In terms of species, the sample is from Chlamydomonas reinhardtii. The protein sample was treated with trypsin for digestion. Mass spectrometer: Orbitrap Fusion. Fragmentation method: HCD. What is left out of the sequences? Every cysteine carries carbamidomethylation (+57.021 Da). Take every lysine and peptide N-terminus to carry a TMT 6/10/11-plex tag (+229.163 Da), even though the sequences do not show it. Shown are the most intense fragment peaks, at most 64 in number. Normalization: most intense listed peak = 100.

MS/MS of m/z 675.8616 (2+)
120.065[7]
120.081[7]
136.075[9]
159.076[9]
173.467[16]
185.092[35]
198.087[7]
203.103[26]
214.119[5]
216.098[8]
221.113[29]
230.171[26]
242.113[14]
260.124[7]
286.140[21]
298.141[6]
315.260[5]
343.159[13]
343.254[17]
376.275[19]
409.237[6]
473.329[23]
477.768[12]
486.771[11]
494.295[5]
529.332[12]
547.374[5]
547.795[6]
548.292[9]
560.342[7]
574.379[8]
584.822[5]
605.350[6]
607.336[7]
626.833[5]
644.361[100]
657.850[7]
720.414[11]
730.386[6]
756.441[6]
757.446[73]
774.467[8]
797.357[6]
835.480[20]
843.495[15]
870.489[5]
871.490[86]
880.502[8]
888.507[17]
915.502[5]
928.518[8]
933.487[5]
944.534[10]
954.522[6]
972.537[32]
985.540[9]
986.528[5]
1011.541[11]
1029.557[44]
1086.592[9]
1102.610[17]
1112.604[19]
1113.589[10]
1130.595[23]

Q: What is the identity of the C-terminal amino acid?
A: Threonine [T].

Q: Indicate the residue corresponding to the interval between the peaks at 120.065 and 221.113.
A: The two peaks differ by 101.048; this matches threonine (T), residue mass 101.048.

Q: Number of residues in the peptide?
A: The peptide has 10 residues.

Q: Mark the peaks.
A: 120.065 y1 +T; 221.113 y2 +T; 343.254 b1 +L; 529.332 b2 +W; 644.361 b3 +D; 757.446 b4 +L; 871.490 b5 +N; 972.537 b6 +T; 1029.557 b7 +G; 203.103 y2-H2O; 954.522 b6-H2O; 1011.541 b7-H2O; 1112.604 b8-H2O; 1113.589 b8-NH3; 315.260 a1; 843.495 a5; 944.534 a6; 159.076 TG internal; 198.087 NT-H2O internal; 216.098 NT internal; 242.113 TGT-H2O internal; 260.124 TGT internal; 343.159 DLN internal; 230.171 cleaved tag

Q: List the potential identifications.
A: LWDLNTGTTT (prob. 99%)